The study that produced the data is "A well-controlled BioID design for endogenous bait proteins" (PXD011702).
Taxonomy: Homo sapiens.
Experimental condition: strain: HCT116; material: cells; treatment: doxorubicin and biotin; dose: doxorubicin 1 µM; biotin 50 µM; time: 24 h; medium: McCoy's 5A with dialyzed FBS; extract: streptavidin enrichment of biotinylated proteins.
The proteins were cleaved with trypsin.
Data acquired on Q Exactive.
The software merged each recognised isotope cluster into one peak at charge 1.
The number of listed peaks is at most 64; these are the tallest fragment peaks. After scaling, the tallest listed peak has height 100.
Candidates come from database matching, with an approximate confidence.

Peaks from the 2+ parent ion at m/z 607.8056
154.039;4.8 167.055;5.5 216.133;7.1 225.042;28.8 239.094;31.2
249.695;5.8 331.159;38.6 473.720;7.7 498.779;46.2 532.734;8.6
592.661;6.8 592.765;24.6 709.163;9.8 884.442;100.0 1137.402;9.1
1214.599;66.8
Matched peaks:
| m/z | ion |
|---|---|
| 884.442 | y7 |
| 1214.599 | p |
| 331.159 | b3 |
| 216.133 | b2 |
Putative IDs:
* SKDPPREEEK - 60%
* another sequence or form - 40%
Precursor neutral mass: 1213.597 Da